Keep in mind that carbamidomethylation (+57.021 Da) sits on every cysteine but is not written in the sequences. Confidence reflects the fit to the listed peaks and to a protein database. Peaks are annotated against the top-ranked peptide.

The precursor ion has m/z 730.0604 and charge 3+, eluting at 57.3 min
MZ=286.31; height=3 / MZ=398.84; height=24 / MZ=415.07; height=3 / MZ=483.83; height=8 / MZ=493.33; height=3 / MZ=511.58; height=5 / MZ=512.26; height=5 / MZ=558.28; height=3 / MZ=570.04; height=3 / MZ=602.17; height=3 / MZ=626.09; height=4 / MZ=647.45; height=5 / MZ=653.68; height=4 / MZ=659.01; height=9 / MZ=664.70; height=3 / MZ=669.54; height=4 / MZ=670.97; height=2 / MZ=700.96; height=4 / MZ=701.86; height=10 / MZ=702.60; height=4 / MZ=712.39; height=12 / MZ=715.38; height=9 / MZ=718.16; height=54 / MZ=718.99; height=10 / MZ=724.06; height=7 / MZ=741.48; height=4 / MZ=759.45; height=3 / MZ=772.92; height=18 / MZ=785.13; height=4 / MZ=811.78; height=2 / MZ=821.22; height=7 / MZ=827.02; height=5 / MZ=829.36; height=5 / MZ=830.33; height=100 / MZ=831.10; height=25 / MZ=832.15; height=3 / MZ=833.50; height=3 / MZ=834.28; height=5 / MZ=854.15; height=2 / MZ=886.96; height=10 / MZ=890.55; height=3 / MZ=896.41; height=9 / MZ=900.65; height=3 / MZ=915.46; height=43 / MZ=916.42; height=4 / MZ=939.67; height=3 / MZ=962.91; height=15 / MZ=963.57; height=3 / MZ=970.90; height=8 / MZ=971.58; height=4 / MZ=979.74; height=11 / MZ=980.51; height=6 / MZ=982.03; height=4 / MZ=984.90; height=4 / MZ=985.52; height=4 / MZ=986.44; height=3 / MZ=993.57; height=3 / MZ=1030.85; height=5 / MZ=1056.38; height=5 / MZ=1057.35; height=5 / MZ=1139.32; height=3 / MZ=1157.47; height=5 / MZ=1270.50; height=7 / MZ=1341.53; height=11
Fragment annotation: [(512.26, "b5-NH3"), (659.01, "y13++"), (715.38, "y14++"), (759.45, "b7"), (772.92, "y15++"), (830.33, "y16++"), (886.96, "y17++"), (900.65, "y9"), (915.46, "y18++"), (962.91, "b19-H2O++"), (970.90, "y19-H2O++"), (979.74, "y19++"), (985.52, "b9-H2O"), (1030.85, "y20++"), (1157.47, "b11-H2O"), (1341.53, "b13-H2O")]
Suggested sequence: QTEGLDDLMATLAKVVAGEVK
ID confidence: 0.99
Next best: none in contention
Modified residues: none | Elemental formula: C94H162N24O33S | Precursor mass error: +6.2 ppm | Share of listed intensity explained: 46% | Backbone bonds with an ion: 9 of 20 | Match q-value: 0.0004 | Protein: Ferrous iron transport protein B (C8U37_10876, A0A2T5IL21) | Location: 158-178

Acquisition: The sample comes from Trichococcus patagoniensis. Conditions of this sample: strain: DSM 18806T; material: cells; treatment: growth at 0 °C; extract: French press lysate, in-gel tryptic digest; fraction: gel slice b. The peptides come from proteins digested with trypsin. These are CID spectra acquired on LTQ Orbitrap. The fragment scans are low resolution (about ±0.5 m/z).